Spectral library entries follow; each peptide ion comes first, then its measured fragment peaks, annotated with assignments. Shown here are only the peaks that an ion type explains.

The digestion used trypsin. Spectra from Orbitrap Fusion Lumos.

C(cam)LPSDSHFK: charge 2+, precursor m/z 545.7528
#1 817.382 = 100 = y(7)
#2 799.371 = 6 = y(7)-18
#3 720.333 = 13 = y(6)
#4 671.277 = 14 = int. PSDSHF
#5 633.298 = 3 = y(5)
#6 524.209 = 12 = int. PSDSH
#7 518.271 = 9 = y(4)
#8 431.240 = 4 = y(3)
#9 387.151 = 1 = int. PSDS
#10 372.164 = 2 = int. SHF
#11 294.180 = 3 = y(2)
#12 285.134 = 1 = int. HF
#13 274.122 = 10 = b(2)
#14 246.127 = 87 = a(2)
#15 225.098 = 1 = int. SH
#16 147.113 = 2 = y(1)
#17 133.043 = 7 = a(1)
#18 130.086 = 1 = y(1)-17
#19 129.102 = 7 = y(1)-18
#20 110.071 = 2 = immonium H
Estimated confidence: high, 99%